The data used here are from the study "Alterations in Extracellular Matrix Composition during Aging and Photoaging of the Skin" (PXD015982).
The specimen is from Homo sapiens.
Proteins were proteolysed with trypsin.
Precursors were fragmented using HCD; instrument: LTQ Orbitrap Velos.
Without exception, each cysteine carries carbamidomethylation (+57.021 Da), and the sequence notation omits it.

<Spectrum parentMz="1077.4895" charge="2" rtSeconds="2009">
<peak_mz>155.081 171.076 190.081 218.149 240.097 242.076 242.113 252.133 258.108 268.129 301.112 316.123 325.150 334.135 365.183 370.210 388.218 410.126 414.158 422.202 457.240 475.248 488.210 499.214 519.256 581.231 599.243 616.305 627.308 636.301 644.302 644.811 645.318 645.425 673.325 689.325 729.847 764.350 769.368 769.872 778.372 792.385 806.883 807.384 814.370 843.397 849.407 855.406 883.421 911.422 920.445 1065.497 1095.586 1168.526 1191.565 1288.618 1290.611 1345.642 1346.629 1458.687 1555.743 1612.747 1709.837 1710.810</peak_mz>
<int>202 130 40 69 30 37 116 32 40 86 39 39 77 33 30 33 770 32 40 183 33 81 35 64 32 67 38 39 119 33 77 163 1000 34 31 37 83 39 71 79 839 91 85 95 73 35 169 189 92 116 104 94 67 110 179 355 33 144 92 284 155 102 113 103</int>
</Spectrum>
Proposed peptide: GSDGQPGPP(+15.99)GPP(+15.99)GTAGFP(+15.99)GSP(+15.99)GAK
Reliability: more likely than not, 75%
Peak labels:
155.081,internal PG
171.076,internal P(+15.99)G
218.149,y(2)
240.097,internal P(+15.99)GS-H2O
242.076,b(3)-H2O
242.113,internal P(+15.99)GA
252.133,internal PGP
258.108,internal P(+15.99)GS
268.129,internal GPP(+15.99)
301.112,internal DGQ
325.150,internal GPP(+15.99)G
365.183,internal PGPP(+15.99)
370.210,y(4)-H2O
388.218,y(4)
422.202,internal PGPP(+15.99)G
457.240,y(5)-H2O
475.248,y(5)
499.214,internal P(+15.99)GSP(+15.99)GA
519.256,internal PGPP(+15.99)GP
581.231,b(7)-H2O
599.243,b(7)
627.308,y(7)-H2O
636.301,y(14)-NH3^2+
644.811,y(14)^2+
645.318,y(7)
673.325,y(15)^2+
729.847,y(16)^2+
769.368,y(17)-H2O^2+
769.872,y(17)-NH3^2+
778.372,y(17)^2+
792.385,y(8)
806.883,y(18)^2+
807.384,y(18)^2+ iso1
849.407,y(9)
855.406,y(19)^2+
920.445,y(10)
1191.565,y(13)
1288.618,y(14)
1345.642,y(15)
1458.687,y(16)
1555.743,y(17)
1612.747,y(18)
1709.837,y(19)